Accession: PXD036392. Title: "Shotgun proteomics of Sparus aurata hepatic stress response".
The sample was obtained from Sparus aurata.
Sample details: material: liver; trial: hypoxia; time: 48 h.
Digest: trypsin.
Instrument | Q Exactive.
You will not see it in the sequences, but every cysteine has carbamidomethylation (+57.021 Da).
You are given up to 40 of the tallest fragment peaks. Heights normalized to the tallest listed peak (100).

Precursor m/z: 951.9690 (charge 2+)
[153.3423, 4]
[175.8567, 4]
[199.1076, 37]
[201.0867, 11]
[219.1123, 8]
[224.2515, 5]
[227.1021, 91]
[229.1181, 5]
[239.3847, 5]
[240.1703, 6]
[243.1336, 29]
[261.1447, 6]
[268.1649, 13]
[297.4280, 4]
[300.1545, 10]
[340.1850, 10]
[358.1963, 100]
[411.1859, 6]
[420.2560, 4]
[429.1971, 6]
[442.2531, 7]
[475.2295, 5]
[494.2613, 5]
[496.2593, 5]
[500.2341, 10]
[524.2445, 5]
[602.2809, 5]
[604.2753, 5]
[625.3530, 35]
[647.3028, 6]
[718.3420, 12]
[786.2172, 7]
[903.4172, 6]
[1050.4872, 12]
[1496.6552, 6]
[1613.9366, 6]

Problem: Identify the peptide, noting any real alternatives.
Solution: AEVEAFAGQFPMPGLPEL (firm)

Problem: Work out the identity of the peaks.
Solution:
mz,ion
199.11,int PE-CO
201.09,b2
219.11,int AF
227.10,int PE
229.12,int EV
243.13,y2-H2O
261.14,y2
268.16,int PGL
300.15,b3
340.19,y3-H2O
358.20,y3
411.19,b4-H2O
429.20,b4
494.26,int PGLPE
496.26,int PMPGL
500.23,b5
625.35,y6
647.30,b6
718.34,b7
903.42,b9
1050.49,b10

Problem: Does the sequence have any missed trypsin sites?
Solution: No missed cleavages.

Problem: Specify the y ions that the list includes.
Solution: y2, y3 and y6.

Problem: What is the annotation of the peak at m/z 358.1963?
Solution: m/z 358.1963 is y3: the last 3 residues (PEL), charge 1+.